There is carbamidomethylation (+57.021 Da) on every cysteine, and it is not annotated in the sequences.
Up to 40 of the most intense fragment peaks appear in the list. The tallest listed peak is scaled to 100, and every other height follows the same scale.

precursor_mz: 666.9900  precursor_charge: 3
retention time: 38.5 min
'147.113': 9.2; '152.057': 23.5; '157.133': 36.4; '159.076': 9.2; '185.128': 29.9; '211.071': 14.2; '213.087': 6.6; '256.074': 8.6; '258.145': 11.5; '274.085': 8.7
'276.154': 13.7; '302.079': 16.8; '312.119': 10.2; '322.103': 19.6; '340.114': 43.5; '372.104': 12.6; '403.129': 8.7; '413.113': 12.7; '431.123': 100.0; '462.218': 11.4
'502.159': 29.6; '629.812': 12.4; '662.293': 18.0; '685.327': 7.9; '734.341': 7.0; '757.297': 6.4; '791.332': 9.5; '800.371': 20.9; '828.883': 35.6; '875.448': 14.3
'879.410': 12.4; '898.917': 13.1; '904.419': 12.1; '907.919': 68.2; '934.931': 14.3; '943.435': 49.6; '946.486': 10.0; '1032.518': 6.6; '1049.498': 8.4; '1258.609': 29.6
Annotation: 907.919 y17++, 943.435 y18++, 157.133 a2, 828.883 y15++, 185.128 b2, 1258.609 y11, 800.371 y14++, 662.293 y6, 934.931 y18-NH3++, 276.154 y2, 898.917 y17-H2O++, 629.812 y11++, 879.410 y16++, 904.419 y8, 258.145 y2-H2O, 791.332 y7, 159.076 int GT, 147.113 y1, 685.327 y12-H2O++, 1032.518 y9, 213.087 int PD
ID: IAGTGPDEPEKLEGAEEEK, 99%
Modified residues: none; Monoisotopic mass: 1997.9429 Da; Precursor error: +2.6 ppm; Backbone bonds with an ion: 12 of 18; Protein match: SWI/SNF complex subunit SMARCC1 (SMARCC1, Q92922); Protein positions: 762-780; Species: Homo sapiens; Order not fixed by the main ion series: P6-E8, P9-E10, G14-E17

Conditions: Sample species: Homo sapiens. Recorded for this sample: material: peripheral blood mononuclear cell nuclear extract; treatment: none (nuclear proteome); extract: nuclear extract, FASP digest; method: label-free, SAX fractionation; fraction: SAX pH 3. Fragmented by HCD.